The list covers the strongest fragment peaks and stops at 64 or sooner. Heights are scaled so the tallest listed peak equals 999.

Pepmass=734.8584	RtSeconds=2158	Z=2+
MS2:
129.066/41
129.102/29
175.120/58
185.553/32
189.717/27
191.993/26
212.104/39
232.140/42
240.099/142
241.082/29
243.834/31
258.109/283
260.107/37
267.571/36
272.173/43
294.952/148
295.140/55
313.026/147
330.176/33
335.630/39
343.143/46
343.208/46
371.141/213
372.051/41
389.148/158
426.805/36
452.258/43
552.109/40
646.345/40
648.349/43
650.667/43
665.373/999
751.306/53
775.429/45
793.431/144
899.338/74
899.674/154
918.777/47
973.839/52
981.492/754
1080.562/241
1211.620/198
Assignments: 175.120 = y1 | 272.173 = y2 | 343.208 = y3 | 665.373 = y6 | 793.431 = y7 | 981.492 = y9 | 1080.562 = y10 | 258.109 = b2 | 389.148 = b3 | 648.349 = y6-NH3 | 240.099 = b2-H2O | 241.082 = b2-NH3 | 371.141 = b3-H2O | 260.107 = QM internal
Peptide candidates:
1) EQMVGMQPPQAPR - confident, 99%
PTMs: none | Molecular formula: C61H101N19O19S2 | Explained intensity: 66% | Bonds covered: 8 of 12 | Protein match: KICSTOR complex protein SZT2 (SZT2, Q5T011) | Residues: 1251-1263 | Organism: Homo sapiens

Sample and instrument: The sample was sourced from Homo sapiens. Peptides were generated by digestion with trypsin. Fragmented using HCD.